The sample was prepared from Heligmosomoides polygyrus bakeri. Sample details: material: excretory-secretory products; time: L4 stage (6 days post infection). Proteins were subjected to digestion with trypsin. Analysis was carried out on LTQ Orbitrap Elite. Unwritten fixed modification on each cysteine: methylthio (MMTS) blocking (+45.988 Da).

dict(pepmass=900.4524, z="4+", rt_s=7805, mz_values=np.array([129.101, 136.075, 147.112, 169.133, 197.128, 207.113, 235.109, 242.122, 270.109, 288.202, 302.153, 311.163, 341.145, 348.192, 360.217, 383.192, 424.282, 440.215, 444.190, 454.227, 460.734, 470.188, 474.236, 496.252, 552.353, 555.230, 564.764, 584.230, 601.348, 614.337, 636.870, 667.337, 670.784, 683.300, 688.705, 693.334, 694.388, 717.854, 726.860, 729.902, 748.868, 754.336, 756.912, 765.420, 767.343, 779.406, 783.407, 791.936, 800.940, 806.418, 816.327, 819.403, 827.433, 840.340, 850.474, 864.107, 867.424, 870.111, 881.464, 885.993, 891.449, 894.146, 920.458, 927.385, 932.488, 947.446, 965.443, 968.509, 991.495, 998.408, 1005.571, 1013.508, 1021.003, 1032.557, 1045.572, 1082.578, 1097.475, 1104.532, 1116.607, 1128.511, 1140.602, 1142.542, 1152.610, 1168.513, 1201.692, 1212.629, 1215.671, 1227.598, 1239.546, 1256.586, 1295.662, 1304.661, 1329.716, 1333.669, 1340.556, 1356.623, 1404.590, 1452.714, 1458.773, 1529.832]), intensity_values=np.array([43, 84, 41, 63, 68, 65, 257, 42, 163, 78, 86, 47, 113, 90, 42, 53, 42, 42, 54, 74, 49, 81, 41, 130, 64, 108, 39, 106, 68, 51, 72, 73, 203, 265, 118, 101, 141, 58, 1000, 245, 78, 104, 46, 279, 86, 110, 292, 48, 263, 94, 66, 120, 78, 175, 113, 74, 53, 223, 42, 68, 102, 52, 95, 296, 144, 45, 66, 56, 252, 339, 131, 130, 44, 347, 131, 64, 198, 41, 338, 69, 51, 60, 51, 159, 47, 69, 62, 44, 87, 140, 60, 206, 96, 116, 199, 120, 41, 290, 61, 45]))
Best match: HVGDLGNINAP[Oxidation]ASGDTPISISDSVIALSGQHDVIGR (prob. 40%)
Precursor neutral mass: 3597.780 Da
Assigned peaks: 460.734 (b9 2+), 496.252 (b10 2+), 688.705 (y20 3+), 693.334 (b7), 806.418 (b8), 827.433 (y16 2+), 870.111 (y26 3+), 881.464 (y8), 920.458 (b9), 991.495 (b10), 1032.557 (y20 2+), 1104.532 (b11), 1140.602 (y22 2+), 1152.610 (y11), 1212.629 (y24 2+), 1295.662 (y26-H2O 2+), 1304.661 (y26 2+)